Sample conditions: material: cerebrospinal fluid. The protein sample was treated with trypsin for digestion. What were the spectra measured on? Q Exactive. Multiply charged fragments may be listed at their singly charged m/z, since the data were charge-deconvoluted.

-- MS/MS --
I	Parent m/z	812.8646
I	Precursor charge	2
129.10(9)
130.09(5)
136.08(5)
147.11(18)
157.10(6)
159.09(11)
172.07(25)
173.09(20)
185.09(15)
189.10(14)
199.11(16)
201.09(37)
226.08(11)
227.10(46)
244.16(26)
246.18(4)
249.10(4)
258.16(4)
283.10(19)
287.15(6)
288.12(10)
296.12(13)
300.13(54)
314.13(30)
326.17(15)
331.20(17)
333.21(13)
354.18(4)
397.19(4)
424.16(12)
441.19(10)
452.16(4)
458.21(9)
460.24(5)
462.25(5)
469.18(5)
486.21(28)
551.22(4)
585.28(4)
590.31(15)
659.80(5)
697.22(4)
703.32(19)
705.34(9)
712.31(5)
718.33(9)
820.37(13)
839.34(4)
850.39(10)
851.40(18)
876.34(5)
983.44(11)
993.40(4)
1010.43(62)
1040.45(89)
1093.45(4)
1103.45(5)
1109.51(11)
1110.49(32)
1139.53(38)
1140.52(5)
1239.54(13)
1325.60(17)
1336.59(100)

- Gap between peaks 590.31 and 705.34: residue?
  The match is aspartate (D): gap 115.03, residue mass 115.03.

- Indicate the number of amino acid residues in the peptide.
  Peptide length = 14 residues.

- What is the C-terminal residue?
  It is lysine (K).

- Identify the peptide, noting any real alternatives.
  * GNQWVGYDDQESVK	99%

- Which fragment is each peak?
  147.11: y1, 246.18: y2, 333.21: y3, 462.25: y4, 590.31: y5, 705.34: y6, 820.37: y7, 983.44: y8, 1040.45: y9, 1139.53: y10, 1325.60: y11, 172.07: b2, 300.13: b3, 486.21: b4, 585.28: b5, 129.10: y1-H2O, 130.09: y1-NH3, 718.33: y12-H2O++, 283.10: b3-NH3, 469.18: b4-NH3, 458.21: a4, 136.08: imm(Y), 159.09: imm(W)

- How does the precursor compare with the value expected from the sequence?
  Error -1.1 ppm vs. calculated m/z 812.8655.